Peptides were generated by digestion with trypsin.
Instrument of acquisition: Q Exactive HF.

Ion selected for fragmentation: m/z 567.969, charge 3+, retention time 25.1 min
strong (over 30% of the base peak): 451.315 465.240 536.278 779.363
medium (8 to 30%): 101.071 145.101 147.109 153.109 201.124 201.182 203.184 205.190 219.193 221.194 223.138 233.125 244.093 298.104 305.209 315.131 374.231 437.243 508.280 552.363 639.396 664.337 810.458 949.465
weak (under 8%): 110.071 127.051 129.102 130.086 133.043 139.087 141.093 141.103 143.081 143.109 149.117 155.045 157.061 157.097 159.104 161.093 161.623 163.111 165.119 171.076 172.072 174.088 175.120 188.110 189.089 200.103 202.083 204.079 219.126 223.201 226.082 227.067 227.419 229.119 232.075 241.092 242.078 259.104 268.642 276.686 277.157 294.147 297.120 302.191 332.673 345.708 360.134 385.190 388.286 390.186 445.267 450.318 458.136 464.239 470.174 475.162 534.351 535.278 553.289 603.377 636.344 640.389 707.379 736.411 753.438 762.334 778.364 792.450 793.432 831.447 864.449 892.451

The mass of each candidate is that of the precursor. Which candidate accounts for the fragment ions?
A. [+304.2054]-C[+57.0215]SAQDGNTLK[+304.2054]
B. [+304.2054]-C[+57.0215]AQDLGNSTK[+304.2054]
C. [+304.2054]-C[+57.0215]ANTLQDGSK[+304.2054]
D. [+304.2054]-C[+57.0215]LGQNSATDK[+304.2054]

B, that is, [+304.2054]-C[+57.0215]AQDLGNSTK[+304.2054].

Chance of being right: 99%
Peak identities: 101.071 = immonium Q | 133.043 = immonium C(cam) | 172.072 = int(GN) | 174.088 = int(NS-CO) | 200.103 = int(AQ) | 201.124 = int(DL-CO) | 202.083 = int(NS) | 229.119 = int(DL) | 241.092 = int(GNS-H2O) | 244.093 = int(QD) | 259.104 = int(GNS) | 276.686 = y2 2+ | 305.209 = tag ion | 315.131 = int(AQD) | 437.243 = a1 | 451.315 = y1 | 465.240 = b1 | 508.280 = a2 | 534.351 = y2-H2O | 536.278 = b2 | 552.363 = y2 | 636.344 = a3 | 639.396 = y3 | 664.337 = b3 | 736.411 = y4-NH3 | 753.438 = y4 | 762.334 = b4-NH3 | 779.363 = b4 | 792.450 = y5-H2O | 793.432 = y5-NH3 | 810.458 = y5 | 864.449 = a5 | 892.451 = b5 | 949.465 = b6